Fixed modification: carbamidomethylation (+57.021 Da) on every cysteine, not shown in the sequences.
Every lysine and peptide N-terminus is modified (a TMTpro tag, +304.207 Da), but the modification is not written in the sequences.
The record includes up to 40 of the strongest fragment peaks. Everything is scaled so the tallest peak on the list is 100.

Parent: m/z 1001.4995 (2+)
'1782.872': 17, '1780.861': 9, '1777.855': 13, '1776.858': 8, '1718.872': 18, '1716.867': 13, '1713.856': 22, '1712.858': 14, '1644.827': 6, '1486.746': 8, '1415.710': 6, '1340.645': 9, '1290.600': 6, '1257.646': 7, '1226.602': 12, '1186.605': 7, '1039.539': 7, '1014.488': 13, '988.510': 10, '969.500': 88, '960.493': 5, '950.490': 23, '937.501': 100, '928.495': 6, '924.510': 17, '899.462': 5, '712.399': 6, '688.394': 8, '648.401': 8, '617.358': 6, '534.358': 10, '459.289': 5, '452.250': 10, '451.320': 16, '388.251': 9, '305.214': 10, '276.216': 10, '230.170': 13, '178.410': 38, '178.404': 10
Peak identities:
m/z 451.32: y1 +K
m/z 712.40: y3 +NM[+15.9949]
m/z 988.51: y5 +FE
m/z 452.25: b1 +M[+15.9949]
m/z 899.46: b6
m/z 1014.49: b7 +D
m/z 1290.60: b9 +FE
m/z 534.36: y2-CH4SO
m/z 648.40: y3-CH4SO
m/z 924.51: y5-CH4SO
m/z 1039.54: y6-CH4SO
m/z 1186.61: y7-CH4SO
m/z 1257.65: y8-CH4SO
m/z 1415.71: y10-CH4SO
m/z 1486.75: y11-CH4SO
m/z 459.29: b2-CH4SO
m/z 617.36: b4-CH4SO
m/z 688.39: b5-CH4SO
m/z 950.49: b7-CH4SO
m/z 1226.60: b9-CH4SO
m/z 1340.65: b10-CH4SO
m/z 969.50: parent-CH4SO²⁺
m/z 305.21: tag ion
Sequence: M[+15.9949]AGTAFDFENM[+15.9949]K
Conf.: fairly high, 90%
Theoretical neutral mass: 2000.9833 Da
Mass error: +0.6 ppm
Intensity explained: 49%
Bonds covered: 5 of 11
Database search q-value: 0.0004
Source protein: Rab GDP dissociation inhibitor alpha (GDI1, P31150)
Position in protein: 424-435
Taxon: Homo sapiens
Observed mass: 2000.984 Da
Residues the ladder does not order: A2-F6, F8-E9, N10-M11

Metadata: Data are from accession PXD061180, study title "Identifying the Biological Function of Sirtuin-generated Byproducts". Taxon: Homo sapiens. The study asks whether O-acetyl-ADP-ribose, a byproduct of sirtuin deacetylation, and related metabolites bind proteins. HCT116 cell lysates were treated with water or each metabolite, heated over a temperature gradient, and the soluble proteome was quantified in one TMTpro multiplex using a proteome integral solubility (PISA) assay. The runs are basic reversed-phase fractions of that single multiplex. Conditions of this sample: strain: HCT116; material: cell lysate; extract: soluble fraction after 48-58 °C heat gradient; multiplexed treatments: water control, O-acetyl-ADP-ribose, ADP-ribose, nicotinamide, NAD, AMP (1 mM each). Proteolytic enzyme: trypsin. Tandem mass spectra were obtained on Orbitrap Fusion Lumos by means of HCD fragmentation.